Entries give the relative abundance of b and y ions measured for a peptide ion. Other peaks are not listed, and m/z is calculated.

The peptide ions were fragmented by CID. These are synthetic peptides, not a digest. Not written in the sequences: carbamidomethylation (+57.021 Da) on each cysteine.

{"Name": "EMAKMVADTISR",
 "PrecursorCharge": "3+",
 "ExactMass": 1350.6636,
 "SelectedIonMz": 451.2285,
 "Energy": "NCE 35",
 "ms2": [
  {"productMz": 876.395, "rel": 1, "ann": "b8"},
  {"productMz": 761.368, "rel": 4, "ann": "b7"},
  {"productMz": 690.331, "rel": 6, "ann": "b6"},
  {"productMz": 662.347, "rel": 52, "ann": "y6"},
  {"productMz": 611.818, "rel": 4, "ann": "y11(2+)"},
  {"productMz": 591.263, "rel": 67, "ann": "b5"},
  {"productMz": 589.283, "rel": 7, "ann": "b11(2+)"},
  {"productMz": 546.298, "rel": 37, "ann": "y10(2+)"},
  {"productMz": 545.767, "rel": 8, "ann": "b10(2+)"},
  {"productMz": 510.779, "rel": 11, "ann": "y9(2+)"},
  {"productMz": 489.225, "rel": 10, "ann": "b9(2+)"},
  {"productMz": 476.283, "rel": 48, "ann": "y4"},
  {"productMz": 381.211, "rel": 11, "ann": "y7(2+)"},
  {"productMz": 375.235, "rel": 77, "ann": "y3"},
  {"productMz": 345.669, "rel": 6, "ann": "b6(2+)"},
  {"productMz": 332.127, "rel": 17, "ann": "b3"},
  {"productMz": 296.158, "rel": 30, "ann": "y5(2+)"},
  {"productMz": 262.151, "rel": 100, "ann": "y2"},
  {"productMz": 261.090, "rel": 4, "ann": "b2"},
  {"productMz": 238.645, "rel": 12, "ann": "y4(2+)"},
  {"productMz": 188.121, "rel": 9, "ann": "y3(2+)"},
  {"productMz": 175.119, "rel": 12, "ann": "y1"}
]}

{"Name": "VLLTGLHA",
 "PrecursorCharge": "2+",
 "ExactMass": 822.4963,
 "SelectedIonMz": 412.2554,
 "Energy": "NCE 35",
 "ms2": [
  {"productMz": 724.435, "rel": 3, "ann": "y7"},
  {"productMz": 611.351, "rel": 100, "ann": "y6"},
  {"productMz": 597.397, "rel": 2, "ann": "b6"},
  {"productMz": 498.267, "rel": 23, "ann": "y5"},
  {"productMz": 484.313, "rel": 3, "ann": "b5"},
  {"productMz": 427.292, "rel": 4, "ann": "b4"},
  {"productMz": 397.219, "rel": 9, "ann": "y4"},
  {"productMz": 367.732, "rel": 3, "ann": "b7(2+)"},
  {"productMz": 362.721, "rel": 3, "ann": "y7(2+)"},
  {"productMz": 340.198, "rel": 2, "ann": "y3"},
  {"productMz": 326.244, "rel": 10, "ann": "b3"},
  {"productMz": 306.179, "rel": 3, "ann": "y6(2+)"},
  {"productMz": 227.114, "rel": 1, "ann": "y2"},
  {"productMz": 213.160, "rel": 43, "ann": "b2"}
]}

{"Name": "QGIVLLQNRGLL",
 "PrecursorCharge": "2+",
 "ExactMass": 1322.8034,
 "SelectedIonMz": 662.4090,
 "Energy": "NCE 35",
 "ms2": [
  {"productMz": 1195.752, "rel": 1, "ann": "y11"},
  {"productMz": 1192.716, "rel": 1, "ann": "b11"},
  {"productMz": 1138.731, "rel": 5, "ann": "y10"},
  {"productMz": 1079.632, "rel": 9, "ann": "b10"},
  {"productMz": 1025.647, "rel": 49, "ann": "y9"},
  {"productMz": 1022.611, "rel": 6, "ann": "b9"},
  {"productMz": 926.578, "rel": 73, "ann": "y8"},
  {"productMz": 866.509, "rel": 4, "ann": "b8"},
  {"productMz": 813.494, "rel": 100, "ann": "y7"},
  {"productMz": 752.466, "rel": 10, "ann": "b7"},
  {"productMz": 700.410, "rel": 75, "ann": "y6"},
  {"productMz": 624.408, "rel": 15, "ann": "b6"},
  {"productMz": 598.380, "rel": 6, "ann": "y11(2+)"},
  {"productMz": 596.862, "rel": 89, "ann": "b11(2+)"},
  {"productMz": 572.352, "rel": 43, "ann": "y5"},
  {"productMz": 569.869, "rel": 11, "ann": "y10(2+)"},
  {"productMz": 540.320, "rel": 41, "ann": "b10(2+)"},
  {"productMz": 513.327, "rel": 6, "ann": "y9(2+)"},
  {"productMz": 511.324, "rel": 16, "ann": "b5"},
  {"productMz": 463.793, "rel": 4, "ann": "y8(2+)"},
  {"productMz": 458.309, "rel": 10, "ann": "y4"},
  {"productMz": 398.240, "rel": 15, "ann": "b4"},
  {"productMz": 302.207, "rel": 1, "ann": "y3"},
  {"productMz": 299.171, "rel": 27, "ann": "b3"},
  {"productMz": 245.186, "rel": 3, "ann": "y2"}
]}

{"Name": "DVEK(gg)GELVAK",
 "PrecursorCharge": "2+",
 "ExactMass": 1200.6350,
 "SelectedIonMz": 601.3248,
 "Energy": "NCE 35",
 "ms2": [
  {"productMz": 1055.537, "rel": 18, "ann": "b9"},
  {"productMz": 987.547, "rel": 23, "ann": "y8"},
  {"productMz": 984.500, "rel": 28, "ann": "b8"},
  {"productMz": 885.431, "rel": 10, "ann": "b7"},
  {"productMz": 858.504, "rel": 40, "ann": "y7"},
  {"productMz": 772.347, "rel": 5, "ann": "b6"},
  {"productMz": 643.305, "rel": 3, "ann": "b5"},
  {"productMz": 616.366, "rel": 100, "ann": "y6"},
  {"productMz": 586.283, "rel": 31, "ann": "b4"},
  {"productMz": 559.345, "rel": 11, "ann": "y5"},
  {"productMz": 543.811, "rel": 33, "ann": "y9(2+)"},
  {"productMz": 528.272, "rel": 2, "ann": "b9(2+)"},
  {"productMz": 494.277, "rel": 48, "ann": "y8(2+)"},
  {"productMz": 492.753, "rel": 2, "ann": "b8(2+)"},
  {"productMz": 443.219, "rel": 2, "ann": "b7(2+)"},
  {"productMz": 430.302, "rel": 19, "ann": "y4"},
  {"productMz": 429.756, "rel": 15, "ann": "y7(2+)"},
  {"productMz": 344.145, "rel": 9, "ann": "b3"},
  {"productMz": 317.218, "rel": 12, "ann": "y3"},
  {"productMz": 218.150, "rel": 17, "ann": "y2"},
  {"productMz": 215.103, "rel": 12, "ann": "b2"}
]}